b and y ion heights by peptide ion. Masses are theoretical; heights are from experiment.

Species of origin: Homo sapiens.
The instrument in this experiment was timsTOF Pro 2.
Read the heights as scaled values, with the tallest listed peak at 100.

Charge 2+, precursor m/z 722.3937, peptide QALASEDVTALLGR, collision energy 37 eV
232.140 (61) y2
313.187 (58) b3
345.224 (57) y3
384.224 (47) b4
458.309 (42) y4
529.346 (63) y5
600.299 (29) b6
630.393 (45) y6
729.462 (100) y7
844.489 (100) y8
973.531 (64) y9
1060.563 (35) y10
1099.563 (11) b11
1131.600 (26) y11
1244.684 (56) y12
1315.722 (28) y13

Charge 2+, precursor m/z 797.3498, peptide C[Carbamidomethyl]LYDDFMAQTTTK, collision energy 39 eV
274.122 (71) b2
437.185 (69) b3
450.256 (66) y4
552.212 (40) b4
649.352 (49) y6
780.392 (55) y7
1042.487 (50) y9
1157.514 (100) y10

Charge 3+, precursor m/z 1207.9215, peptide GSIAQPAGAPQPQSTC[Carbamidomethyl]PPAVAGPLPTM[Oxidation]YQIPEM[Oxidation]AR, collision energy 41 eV
457.241 (75) b5
619.287 (50) y5
684.818 (100) y11^2
753.389 (66) b9
789.886 (31) y13^2
818.397 (15) y14^2
978.500 (37) b11
1203.612 (57) b13
1290.644 (52) b14
1368.629 (6) y11
1391.691 (95) b15
1647.291 (83) y31^2

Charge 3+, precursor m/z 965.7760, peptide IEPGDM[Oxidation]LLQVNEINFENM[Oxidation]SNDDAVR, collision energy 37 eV
345.224 (47) y3
462.198 (100) y8^2
519.219 (51) y9^2
657.275 (62) y11^2
659.271 (50) b6
689.321 (54) y6
714.296 (38) y12^2
770.838 (87) y13^2
772.355 (68) b7
776.353 (64) y7
885.439 (61) b8
892.381 (74) y15^2
923.389 (37) y8
941.915 (67) y16^2
1005.945 (46) y17^2
1013.497 (68) b9
1037.432 (51) y9
1062.487 (25) y18^2
1112.566 (56) b10
1166.474 (24) y10
1327.097 (4) y23^2
1427.586 (33) y12

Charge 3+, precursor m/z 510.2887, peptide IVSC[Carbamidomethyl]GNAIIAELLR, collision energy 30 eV
401.287 (59) y3
530.330 (88) y4
601.367 (70) y5
631.287 (44) b6
702.324 (44) b7
714.451 (100) y6
815.408 (51) b8
827.535 (38) y7
898.572 (49) y8
1069.636 (38) y10

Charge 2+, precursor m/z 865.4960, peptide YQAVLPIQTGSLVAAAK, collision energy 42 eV
363.166 (100) b3
462.235 (31) b4
575.319 (39) b5
817.478 (30) y9
1058.620 (35) y11
1071.583 (18) b10
1155.673 (21) y12
1438.863 (21) y15

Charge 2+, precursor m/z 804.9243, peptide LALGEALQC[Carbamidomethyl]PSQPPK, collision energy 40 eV
244.166 (29) y2
298.213 (27) b3
341.218 (100) y3
355.234 (33) b4
469.277 (21) y4
484.277 (25) b5
555.314 (19) b6
556.309 (20) y5
653.362 (21) y6
668.398 (31) b7
796.456 (24) b8
813.392 (53) y7
941.451 (15) y8
956.487 (24) b9
1054.535 (26) y9
1125.572 (18) y10
1254.615 (10) y11
1268.630 (20) b12
1311.636 (11) y12
1365.683 (16) b13
1424.720 (19) y13

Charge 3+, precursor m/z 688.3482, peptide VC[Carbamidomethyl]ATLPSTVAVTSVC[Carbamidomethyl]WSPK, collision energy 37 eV
331.198 (64) y3
432.191 (63) b4
482.731 (85) y8^2
517.277 (93) y4
545.275 (62) b5
677.308 (61) y5
776.376 (71) y6
830.408 (100) b8
863.408 (65) y7
964.456 (52) y8
1063.524 (57) y9
1134.561 (16) y10